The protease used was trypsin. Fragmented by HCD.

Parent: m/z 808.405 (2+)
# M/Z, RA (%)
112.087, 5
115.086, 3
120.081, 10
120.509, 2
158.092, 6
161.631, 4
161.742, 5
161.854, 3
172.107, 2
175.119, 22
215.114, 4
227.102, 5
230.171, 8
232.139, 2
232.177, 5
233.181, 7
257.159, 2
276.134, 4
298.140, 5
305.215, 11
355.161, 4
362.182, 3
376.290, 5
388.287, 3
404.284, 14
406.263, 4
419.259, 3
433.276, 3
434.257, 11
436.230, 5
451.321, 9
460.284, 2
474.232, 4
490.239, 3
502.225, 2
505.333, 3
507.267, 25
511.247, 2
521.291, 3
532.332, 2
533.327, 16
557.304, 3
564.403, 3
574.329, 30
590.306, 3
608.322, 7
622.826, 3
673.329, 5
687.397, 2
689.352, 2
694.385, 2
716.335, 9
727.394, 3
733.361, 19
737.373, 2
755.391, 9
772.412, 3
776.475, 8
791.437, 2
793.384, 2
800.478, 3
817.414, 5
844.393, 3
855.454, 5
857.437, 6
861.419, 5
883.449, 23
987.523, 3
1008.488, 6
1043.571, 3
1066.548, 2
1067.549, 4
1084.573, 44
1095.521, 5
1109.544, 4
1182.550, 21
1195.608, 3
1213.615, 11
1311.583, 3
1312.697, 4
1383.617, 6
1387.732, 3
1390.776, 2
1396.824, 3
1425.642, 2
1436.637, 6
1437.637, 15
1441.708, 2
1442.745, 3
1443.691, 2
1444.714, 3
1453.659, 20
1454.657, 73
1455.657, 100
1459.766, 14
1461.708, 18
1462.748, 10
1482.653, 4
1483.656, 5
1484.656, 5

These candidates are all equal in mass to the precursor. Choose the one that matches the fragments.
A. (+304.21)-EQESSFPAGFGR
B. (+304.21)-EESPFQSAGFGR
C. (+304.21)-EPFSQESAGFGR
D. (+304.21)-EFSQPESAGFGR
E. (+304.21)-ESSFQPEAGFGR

Option: E; peptide: (+304.21)-ESSFQPEAGFGR.

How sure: 99%
Fragment ions:
* 507.27 = y(5)
* 883.45 = b(5)
* 175.12 = y(1)
* 1182.55 = y(11)
* 733.36 = y(7)
* 434.26 = b(1)
* 305.22 = cleaved tag
* 120.08 = immonium F
* 755.39 = b(4)
* 716.34 = y(7)-NH3
* 608.32 = b(3)
* 158.09 = y(1)-NH3
* 1008.49 = y(9)
* 112.09 = immonium R-NH3
* 855.45 = a(5)
* 298.14 = internal PEA
* 861.42 = y(8)
* 436.23 = y(4)
* 1095.52 = y(10)
* 406.26 = a(1)
* 215.11 = y(2)-NH3
* 1109.54 = b(7)
* 355.16 = internal QPE
* 276.13 = internal AGF
* 521.29 = b(2)
* 727.39 = a(4)
* 844.39 = y(8)-NH3
* 362.18 = y(3)-NH3
* 490.24 = y(5)-NH3
* 590.31 = b(3)-H2O
* 232.14 = y(2)
* 502.23 = internal FQPE
* 737.37 = b(4)-H2O